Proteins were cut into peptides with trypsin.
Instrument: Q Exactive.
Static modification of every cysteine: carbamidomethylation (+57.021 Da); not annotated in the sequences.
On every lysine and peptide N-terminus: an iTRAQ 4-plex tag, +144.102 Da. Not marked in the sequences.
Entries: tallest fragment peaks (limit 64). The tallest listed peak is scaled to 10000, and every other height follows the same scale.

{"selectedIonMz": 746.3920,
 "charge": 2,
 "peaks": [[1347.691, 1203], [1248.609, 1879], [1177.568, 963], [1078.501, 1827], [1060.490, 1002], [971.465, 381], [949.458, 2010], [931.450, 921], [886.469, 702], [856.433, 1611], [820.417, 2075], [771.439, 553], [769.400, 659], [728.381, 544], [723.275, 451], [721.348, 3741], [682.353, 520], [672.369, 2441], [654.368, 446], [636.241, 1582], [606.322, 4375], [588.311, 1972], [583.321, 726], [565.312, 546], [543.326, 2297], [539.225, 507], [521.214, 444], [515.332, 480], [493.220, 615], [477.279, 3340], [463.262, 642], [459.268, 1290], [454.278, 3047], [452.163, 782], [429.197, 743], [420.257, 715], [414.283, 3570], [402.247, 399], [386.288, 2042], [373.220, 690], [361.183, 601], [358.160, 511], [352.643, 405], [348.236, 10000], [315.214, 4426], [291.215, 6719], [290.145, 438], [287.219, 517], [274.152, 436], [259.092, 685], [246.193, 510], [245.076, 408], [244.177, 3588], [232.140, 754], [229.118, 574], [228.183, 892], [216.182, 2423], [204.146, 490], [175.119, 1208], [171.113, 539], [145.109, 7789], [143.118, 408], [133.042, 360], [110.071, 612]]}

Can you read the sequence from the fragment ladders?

At charge 2+, a precursor m/z of 746.3920 gives a neutral mass of 1490.769 Da.

y series, C-terminal end first, starting from the mass of water plus a proton (19.018):
y1 291.215: +272.197 = K(+144.10)
y2 348.236: +57.021 = G
y3 477.279: +129.043 = E
y4 606.322: +129.043 = E
y5 721.348: +115.026 = D
y6 820.417: +99.069 = V
y7 949.458: +129.041 = E
y8 1078.501: +129.043 = E
y9 1177.568: +99.067 = V
y10 1248.609: +71.041 = A
Gap between the last y ion and the whole peptide (MH+): 243.17 = V with the terminal +144.10

b-ion series, N-terminus onward, starting at 1.007 (a proton):
b1 244.177: +243.170 = V with the terminal +144.10
b2 315.214: +71.037 = A
b3 414.283: +99.069 = V
b4 543.326: +129.043 = E
b5 672.369: +129.043 = E
b6 771.439: +99.070 = V
b7 886.469: +115.030 = D

So the match is VAVEEVDEEGK, and its mass works out to 1490.771 Da.

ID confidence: almost certain
Peak annotations: y2 at 348.24; intact tag at 145.11; y1 at 291.22; b2 at 315.21; y4 at 606.32; y5 at 721.35; b1 at 244.18; b3 at 414.28; y3 at 477.28; b5 at 672.37; a1 at 216.18; b4 at 543.33; y6 at 820.42; a3 at 386.29; y7 at 949.46; y4-H2O at 588.31; y10 at 1248.61; y8 at 1078.50; y3-H2O at 459.27; y8-H2O at 1060.49; y9 at 1177.57; y7-H2O at 931.45; internal AVEE at 429.20; b7 at 886.47; internal EE at 259.09; internal VE at 229.12; b6 at 771.44; internal AV at 171.11; a2 at 287.22; internal VEE at 358.16; a4 at 515.33; internal DE at 245.08; internal AV-CO at 143.12